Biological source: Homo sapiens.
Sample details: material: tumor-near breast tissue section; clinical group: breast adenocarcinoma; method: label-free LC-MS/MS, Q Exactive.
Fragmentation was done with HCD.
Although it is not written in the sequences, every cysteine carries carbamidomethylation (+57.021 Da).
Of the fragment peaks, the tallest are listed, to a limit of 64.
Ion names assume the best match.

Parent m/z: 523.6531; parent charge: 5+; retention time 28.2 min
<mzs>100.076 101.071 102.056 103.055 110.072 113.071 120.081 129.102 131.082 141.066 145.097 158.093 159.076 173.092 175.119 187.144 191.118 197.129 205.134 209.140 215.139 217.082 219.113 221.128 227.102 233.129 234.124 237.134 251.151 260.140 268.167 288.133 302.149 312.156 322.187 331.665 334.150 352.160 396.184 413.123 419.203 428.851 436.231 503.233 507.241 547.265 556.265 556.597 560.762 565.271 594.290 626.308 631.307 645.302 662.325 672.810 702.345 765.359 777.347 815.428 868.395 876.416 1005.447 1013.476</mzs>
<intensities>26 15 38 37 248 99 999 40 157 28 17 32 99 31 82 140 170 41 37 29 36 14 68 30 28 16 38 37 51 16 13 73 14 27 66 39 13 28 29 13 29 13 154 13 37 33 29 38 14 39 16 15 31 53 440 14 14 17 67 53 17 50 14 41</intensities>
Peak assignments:
| m/z | ion |
|---|---|
| 101.071 | Q immonium |
| 102.056 | E immonium |
| 110.072 | H immonium |
| 120.081 | F immonium |
| 158.093 | y1-NH3 |
| 175.119 | y1 |
| 209.140 | HV-CO internal |
| 217.082 | SE internal |
| 227.102 | PE internal |
| 237.134 | HV internal |
| 251.151 | LH internal |
| 312.156 | VDP internal |
| 322.187 | y2 |
| 331.665 | y5²⁺ |
| 352.160 | HVD internal |
| 413.123 | HCD internal |
| 419.203 | y3-NH3 |
| 436.231 | y3 |
| 507.241 | y8²⁺ |
| 547.265 | y4-H2O |
| 556.265 | y13³⁺ |
| 556.597 | y13³⁺ 13C |
| 565.271 | y4 |
| 645.302 | y5-NH3 |
| 662.325 | y5 |
| 765.359 | y12²⁺ |
| 777.347 | y6 |
| 876.416 | y7 |
| 1013.476 | y8 |
Assignment: [Acetyl]-TFSQLSELHCDKLHVDPENFR - 99%
Mods: acetylation on the N-terminus
Molecular formula: C114H172N32O37S
Error: +0.4 ppm
Intensity explained: 65%
Cleavages seen: 10 of 20
Order not fixed by the main ion series: T1-L8, C10-L13